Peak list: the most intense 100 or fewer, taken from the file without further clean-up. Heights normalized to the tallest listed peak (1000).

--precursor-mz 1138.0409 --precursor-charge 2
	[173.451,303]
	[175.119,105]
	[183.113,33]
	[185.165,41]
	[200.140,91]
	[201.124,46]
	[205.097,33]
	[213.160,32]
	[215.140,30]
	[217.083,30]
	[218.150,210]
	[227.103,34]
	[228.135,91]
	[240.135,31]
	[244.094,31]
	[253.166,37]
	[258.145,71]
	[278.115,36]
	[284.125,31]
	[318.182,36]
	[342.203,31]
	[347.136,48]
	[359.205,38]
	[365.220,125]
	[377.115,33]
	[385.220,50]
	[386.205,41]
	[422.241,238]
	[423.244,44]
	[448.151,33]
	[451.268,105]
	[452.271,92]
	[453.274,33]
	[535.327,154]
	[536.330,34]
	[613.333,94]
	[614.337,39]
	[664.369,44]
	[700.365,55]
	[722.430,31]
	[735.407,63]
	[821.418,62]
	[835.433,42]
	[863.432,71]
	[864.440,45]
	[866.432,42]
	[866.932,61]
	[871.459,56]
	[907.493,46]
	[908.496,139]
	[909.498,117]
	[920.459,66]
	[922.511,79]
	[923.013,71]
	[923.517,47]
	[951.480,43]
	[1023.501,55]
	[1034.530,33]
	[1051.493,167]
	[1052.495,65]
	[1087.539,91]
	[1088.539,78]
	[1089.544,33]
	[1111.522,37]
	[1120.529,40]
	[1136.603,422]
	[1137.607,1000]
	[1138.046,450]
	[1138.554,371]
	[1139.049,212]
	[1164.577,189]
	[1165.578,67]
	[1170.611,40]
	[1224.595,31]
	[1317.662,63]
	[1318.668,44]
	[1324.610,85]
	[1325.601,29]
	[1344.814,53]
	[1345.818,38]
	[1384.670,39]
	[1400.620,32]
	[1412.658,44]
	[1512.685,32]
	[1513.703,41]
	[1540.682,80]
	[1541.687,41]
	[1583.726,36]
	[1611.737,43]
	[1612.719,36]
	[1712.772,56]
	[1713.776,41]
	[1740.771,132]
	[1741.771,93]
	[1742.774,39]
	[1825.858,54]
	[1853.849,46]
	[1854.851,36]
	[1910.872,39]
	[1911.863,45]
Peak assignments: 200.14: y2-18, 201.12: y2-17, 205.10: internal GF, 217.08: internal ES, 218.15: y2, 253.17: b2-17, 318.18: internal LGF, 365.22: y3, 377.12: internal C[+57.0215]SE, 385.22: b3, 422.24: y4, 423.24: y4 isotope, 448.15: internal C[+57.0215]SEA, 535.33: y5, 536.33: y5 isotope, 613.33: b5, 614.34: b5 isotope, 664.37: y6, 700.37: b6, 735.41: y7, 835.43: a7, 863.43: b7, 864.44: b7 isotope, 920.46: b8, 951.48: y9, 1023.50: a9, 1051.49: b9, 1052.50: b9 isotope, 1111.52: y10, 1138.05: parent^2, 1138.55: parent^2 isotope, 1139.05: parent^2 2nd isotope, 1164.58: b10, 1165.58: b10 isotope, 1224.60: y11, 1324.61: b11, 1412.66: y13, 1512.69: a13, 1540.68: b13, 1541.69: b13 isotope, 1712.77: a15, 1713.78: a15 isotope, 1740.77: b15, 1741.77: b15 isotope, 1742.77: b15 2nd isotope, 1825.86: a16, 1853.85: b16, 1854.85: b16 isotope, 1910.87: b17, 1911.86: b17 isotope
Potential peptides:
  IRDVESYGMLC[+57.0215]SEAELGFAK: 0.99
Modifications: carbamidomethylation on C11
Formula: C98H155N25O33S2
Monoisotopic mass: 2274.0661 Da
Mass error: +0.5 ppm
Share of listed intensity explained: 50%
Backbone bonds with an ion: 14 of 19
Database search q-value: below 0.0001
Protein match: Phenylalanine--tRNA ligase beta subunit (pheT, D5RE82)
Protein positions: 110-129
Order taken from the database: I1-D3, V4-E5, S12-E13, A19-K20

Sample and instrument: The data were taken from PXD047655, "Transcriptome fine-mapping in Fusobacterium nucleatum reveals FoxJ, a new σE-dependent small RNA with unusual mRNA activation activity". The biological material was derived from Fusobacterium nucleatum subsp. nucleatum ATCC 23726. Conditions of this sample: strain: ATCC 23726; material: cells; genome: NZ_CP028109.1. The protease here was trypsin. Setup: Orbitrap Fusion, HCD.